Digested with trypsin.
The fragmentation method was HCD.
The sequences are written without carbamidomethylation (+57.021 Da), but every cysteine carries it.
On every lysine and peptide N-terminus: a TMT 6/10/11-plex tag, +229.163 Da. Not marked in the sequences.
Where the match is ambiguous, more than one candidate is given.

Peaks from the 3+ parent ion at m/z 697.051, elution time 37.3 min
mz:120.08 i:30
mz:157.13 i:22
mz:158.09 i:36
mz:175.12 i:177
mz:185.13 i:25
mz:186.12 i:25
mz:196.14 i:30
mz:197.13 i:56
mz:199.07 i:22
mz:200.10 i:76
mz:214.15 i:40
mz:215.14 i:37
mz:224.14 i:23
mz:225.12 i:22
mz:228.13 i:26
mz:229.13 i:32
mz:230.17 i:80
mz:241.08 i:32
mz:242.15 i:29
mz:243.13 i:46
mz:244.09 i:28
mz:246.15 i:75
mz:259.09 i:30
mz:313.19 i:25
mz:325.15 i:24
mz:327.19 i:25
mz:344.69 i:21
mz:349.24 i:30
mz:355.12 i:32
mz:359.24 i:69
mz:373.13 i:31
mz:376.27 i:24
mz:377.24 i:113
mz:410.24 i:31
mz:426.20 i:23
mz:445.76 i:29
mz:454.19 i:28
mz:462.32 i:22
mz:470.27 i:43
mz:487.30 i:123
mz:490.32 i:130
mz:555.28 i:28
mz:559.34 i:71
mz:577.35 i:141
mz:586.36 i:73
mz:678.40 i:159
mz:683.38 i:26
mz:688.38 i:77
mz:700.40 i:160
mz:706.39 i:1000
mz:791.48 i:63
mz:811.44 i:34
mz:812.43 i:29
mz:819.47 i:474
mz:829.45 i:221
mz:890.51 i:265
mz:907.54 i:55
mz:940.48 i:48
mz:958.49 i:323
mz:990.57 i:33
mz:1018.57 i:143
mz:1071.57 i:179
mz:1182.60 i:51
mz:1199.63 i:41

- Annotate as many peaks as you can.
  {"y1": 175.12, "y2": 246.15, "y3": 359.24, "y4": 487.30, "y5": 586.36, "y6": 700.40, "y7": 829.45, "y8": 958.49, "y9": 1071.57, "y10": 1199.63, "b1": 377.24, "b2": 490.32, "b3": 577.35, "b4": 706.39, "b5": 819.47, "b6": 890.51, "b7": 1018.57, "y1-NH3": 158.09, "y2-NH3": 229.13, "y4-NH3": 470.27, "y6-NH3": 683.38, "y7-H2O": 811.44, "y7-NH3": 812.43, "y8-H2O": 940.48, "y10-NH3": 1182.60, "b3-H2O": 559.34, "b4-H2O": 688.38, "a1": 349.24, "a2": 462.32, "a4": 678.40, "a5": 791.48, "a7": 990.57, "int. LA-CO": 157.13, "int. LA": 185.13, "int. AQ": 200.10, "int. QL-CO": 214.15, "int. EL-CO": 215.14, "int. EL-H2O": 225.12, "int. VQ": 228.13, "int. EE-H2O": 241.08, "int. QL": 242.15, "int. EL": 243.13, "int. EN": 244.09, "int. EE": 259.09, "int. LAQ": 313.19, "int. EEN-H2O": 355.12, "int. EEN": 373.13, "immonium F": 120.08, "cleaved tag": 230.17}

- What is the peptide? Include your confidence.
  FLSELAQLEENVQLAR
Est. probability: 99%

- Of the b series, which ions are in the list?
  b1, b2, b3, b4, b5, b6 and b7.

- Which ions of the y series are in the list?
  y1, y2, y3, y4, y5, y6, y7, y8, y9 and y10.

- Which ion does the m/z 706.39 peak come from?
  m/z 706.39 is assigned as b4, that is, the first 4 residues (FLSE), charge 1+.